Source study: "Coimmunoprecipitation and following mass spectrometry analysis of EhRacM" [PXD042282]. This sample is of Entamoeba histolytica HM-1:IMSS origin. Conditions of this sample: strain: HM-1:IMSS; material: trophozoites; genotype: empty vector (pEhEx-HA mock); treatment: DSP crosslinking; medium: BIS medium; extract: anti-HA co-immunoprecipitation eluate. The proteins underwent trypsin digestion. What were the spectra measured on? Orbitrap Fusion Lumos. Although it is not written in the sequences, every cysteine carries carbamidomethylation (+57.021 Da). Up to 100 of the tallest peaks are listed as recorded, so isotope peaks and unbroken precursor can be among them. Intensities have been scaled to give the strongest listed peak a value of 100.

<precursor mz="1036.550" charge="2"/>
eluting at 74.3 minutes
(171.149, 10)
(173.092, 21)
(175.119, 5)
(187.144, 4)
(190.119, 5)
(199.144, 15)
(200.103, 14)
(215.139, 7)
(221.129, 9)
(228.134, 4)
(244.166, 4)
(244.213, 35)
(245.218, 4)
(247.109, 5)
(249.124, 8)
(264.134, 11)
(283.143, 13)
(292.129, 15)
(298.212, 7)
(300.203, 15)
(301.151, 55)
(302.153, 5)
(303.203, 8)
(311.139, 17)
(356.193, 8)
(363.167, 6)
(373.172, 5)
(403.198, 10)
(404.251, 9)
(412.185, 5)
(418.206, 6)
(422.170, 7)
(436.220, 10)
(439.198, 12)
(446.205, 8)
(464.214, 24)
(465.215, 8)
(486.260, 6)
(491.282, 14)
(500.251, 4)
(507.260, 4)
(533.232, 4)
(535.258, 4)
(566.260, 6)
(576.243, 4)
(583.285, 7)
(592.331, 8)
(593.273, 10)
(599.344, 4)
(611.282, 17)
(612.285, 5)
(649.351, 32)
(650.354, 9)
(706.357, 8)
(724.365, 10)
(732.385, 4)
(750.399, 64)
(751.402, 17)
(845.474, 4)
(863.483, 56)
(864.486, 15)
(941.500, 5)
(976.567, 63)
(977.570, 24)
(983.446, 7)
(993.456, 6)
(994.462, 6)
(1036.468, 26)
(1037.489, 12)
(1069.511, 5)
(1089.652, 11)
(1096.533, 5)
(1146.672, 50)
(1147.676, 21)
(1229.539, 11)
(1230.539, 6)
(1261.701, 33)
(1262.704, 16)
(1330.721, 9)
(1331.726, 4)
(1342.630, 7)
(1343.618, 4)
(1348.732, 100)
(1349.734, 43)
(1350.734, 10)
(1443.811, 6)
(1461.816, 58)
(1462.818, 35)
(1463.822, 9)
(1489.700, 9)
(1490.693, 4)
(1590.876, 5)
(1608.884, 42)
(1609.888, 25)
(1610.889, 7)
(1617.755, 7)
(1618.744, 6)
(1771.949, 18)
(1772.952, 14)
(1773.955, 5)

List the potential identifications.
TAQYFLSDGIIITGTSTGVK (very strong, 99%)

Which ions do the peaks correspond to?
{"303.203": "y3 +GVK", "404.251": "y4 +T", "491.282": "y5 +S", "592.331": "y6 +T", "649.351": "y7 +G", "750.399": "y8 +T", "863.483": "y9 +I", "976.567": "y10 +I", "1089.652": "y11 +I", "1146.672": "y12 +G", "1261.701": "y13 +D", "1348.732": "y14 +S", "1461.816": "y15 +L", "1608.884": "y16 +F", "1771.949": "y17 +Y", "173.092": "b2 +TA", "301.151": "b3 +Q", "464.214": "b4 +Y", "611.282": "b5 +F", "724.365": "b6 +L", "983.446": "b9 +SDG", "1096.533": "b10 +I", "732.385": "y8-H2O", "845.474": "y9-H2O", "1330.721": "y14-H2O", "1443.811": "y15-H2O", "1590.876": "y16-H2O", "941.500": "y18-H2O²⁺", "283.143": "b3-H2O", "446.205": "b4-H2O", "593.273": "b5-H2O", "706.357": "b6-H2O", "436.220": "a4", "583.285": "a5", "187.144": "int(IT-CO)", "200.103": "int(AQ)", "215.139": "int(IT)", "264.134": "int(QY-CO)", "292.129": "int(QY)", "311.139": "int(YF)", "363.167": "int(AQY)", "373.172": "int(LSDG)", "439.198": "int(QYF)", "302.153": "b3 isotope", "465.215": "b4 isotope", "612.285": "b5 isotope", "650.354": "y7 isotope", "751.402": "y8 isotope", "864.486": "y9 isotope", "977.570": "y10 isotope", "1147.676": "y12 isotope", "1262.704": "y13 isotope", "1331.726": "y14-H2O isotope", "1349.734": "y14 isotope", "1350.734": "y14 2nd isotope", "1462.818": "y15 isotope", "1463.822": "y15 2nd isotope", "1609.888": "y16 isotope", "1610.889": "y16 2nd isotope", "1772.952": "y17 isotope", "1773.955": "y17 2nd isotope"}